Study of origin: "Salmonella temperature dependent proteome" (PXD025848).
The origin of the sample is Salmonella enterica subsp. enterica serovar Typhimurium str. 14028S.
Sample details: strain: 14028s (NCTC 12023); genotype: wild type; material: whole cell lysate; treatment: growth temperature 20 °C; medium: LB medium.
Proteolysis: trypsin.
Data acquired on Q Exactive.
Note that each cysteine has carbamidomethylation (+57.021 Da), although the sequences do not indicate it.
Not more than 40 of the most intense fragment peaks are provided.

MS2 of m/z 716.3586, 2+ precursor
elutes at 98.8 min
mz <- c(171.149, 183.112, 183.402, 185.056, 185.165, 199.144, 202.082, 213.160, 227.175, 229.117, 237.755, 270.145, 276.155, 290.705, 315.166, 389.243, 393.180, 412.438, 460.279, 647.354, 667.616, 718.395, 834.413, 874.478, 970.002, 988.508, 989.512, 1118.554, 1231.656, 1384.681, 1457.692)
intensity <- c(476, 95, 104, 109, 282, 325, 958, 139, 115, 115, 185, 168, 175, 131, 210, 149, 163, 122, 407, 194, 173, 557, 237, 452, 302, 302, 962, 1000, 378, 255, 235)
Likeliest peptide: SNLEDGVAWAIEK
Confidence: confident
Could also be: none
Backbone bonds with an ion: 6 of 12
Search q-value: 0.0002
Observed mass: 1430.703 Da
Residues the ladder does not order: S1-N2, D5-W9, E12-K13
Peak labels:
276.16,y2 +EK
389.24,y3 +I
460.28,y4 +A
988.51,y9
202.08,b2 +SN
315.17,b3 +L
185.06,b2-NH3